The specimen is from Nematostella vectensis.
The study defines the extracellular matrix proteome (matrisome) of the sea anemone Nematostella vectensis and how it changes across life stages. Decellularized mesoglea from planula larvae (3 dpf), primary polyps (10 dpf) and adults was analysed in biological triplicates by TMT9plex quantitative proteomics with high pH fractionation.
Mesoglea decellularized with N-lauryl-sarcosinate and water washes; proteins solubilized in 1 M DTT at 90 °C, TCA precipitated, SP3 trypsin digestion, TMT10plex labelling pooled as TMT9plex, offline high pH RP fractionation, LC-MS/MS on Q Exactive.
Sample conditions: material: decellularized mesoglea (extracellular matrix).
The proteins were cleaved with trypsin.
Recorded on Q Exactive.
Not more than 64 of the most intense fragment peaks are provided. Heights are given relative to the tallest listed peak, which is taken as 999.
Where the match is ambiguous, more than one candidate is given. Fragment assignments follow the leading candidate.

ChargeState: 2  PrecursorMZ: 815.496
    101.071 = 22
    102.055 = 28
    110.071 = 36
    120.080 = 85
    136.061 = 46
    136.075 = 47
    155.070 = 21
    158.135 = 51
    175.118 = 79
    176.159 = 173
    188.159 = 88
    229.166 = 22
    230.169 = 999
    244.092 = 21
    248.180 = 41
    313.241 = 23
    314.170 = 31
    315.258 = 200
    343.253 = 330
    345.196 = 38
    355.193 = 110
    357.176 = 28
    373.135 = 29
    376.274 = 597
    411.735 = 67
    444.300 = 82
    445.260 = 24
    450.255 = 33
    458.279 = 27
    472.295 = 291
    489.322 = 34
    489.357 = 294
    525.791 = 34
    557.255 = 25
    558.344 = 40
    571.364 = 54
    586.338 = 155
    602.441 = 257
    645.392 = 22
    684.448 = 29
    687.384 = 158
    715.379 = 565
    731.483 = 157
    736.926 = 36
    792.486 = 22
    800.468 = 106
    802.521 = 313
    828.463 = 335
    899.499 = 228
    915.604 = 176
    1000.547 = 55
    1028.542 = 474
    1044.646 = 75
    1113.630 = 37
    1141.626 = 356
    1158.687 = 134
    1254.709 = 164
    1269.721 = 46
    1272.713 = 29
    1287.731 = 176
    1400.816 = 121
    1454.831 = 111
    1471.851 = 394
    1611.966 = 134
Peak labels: 102.055: immonium E; 230.169: tag ion; 244.092: internal-EN; 314.170: internal-VDV; 315.258: a1; 343.253: b1; 373.135: internal-ENE; 376.274: y1; 444.300: a2; 472.295: b2; 489.357: y2; 558.344: a3; 586.338: b3; 602.441: y3; 687.384: a4; 715.379: b4; 915.604: y6; 1000.547: a7; 1028.542: b7; 1044.646: y7; 1113.630: a8; 1141.626: b8; 1158.687: y8; 1254.709: b9; 1269.721: y9-H2O; 1287.731: y9
Peptide candidates:
- [TMT6plex]-LENEVDVLLK[TMT6plex] (0.55)
- [TMT6plex]-LEENVDVLLK[TMT6plex] (0.20)
- something unlisted (0.25)
Two adjacent residues could be the other way round.
Precursor neutral mass: 1628.977 Da